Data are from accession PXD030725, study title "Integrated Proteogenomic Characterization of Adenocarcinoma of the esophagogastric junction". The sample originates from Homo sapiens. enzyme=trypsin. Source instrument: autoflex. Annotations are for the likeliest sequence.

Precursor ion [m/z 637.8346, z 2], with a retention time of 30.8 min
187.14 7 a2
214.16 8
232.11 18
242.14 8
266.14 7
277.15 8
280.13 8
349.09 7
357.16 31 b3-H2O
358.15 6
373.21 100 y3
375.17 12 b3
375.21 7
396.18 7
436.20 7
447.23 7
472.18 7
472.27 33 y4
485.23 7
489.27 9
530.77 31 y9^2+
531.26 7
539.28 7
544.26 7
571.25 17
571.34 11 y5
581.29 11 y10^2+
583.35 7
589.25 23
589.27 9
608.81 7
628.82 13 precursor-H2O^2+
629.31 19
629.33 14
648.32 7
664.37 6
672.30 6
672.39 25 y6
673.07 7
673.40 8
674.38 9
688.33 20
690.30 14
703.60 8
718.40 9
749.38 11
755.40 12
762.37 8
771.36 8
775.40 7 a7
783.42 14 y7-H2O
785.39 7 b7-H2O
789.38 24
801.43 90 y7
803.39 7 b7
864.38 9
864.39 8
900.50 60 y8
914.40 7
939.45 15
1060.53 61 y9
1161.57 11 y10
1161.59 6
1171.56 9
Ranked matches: {"ITC(cam)VETVVPEK": "secure"}
Modifications: carbamidomethylation on C3
Elemental formula: C55H95N13O19S
Error: -3.2 ppm
Explained intensity: 54%
Protein match: Tyrosine-protein kinase BTK (BTK, Q06187)
Protein positions: 61-71
Taxon: Homo sapiens
Observed mass: 1273.655 Da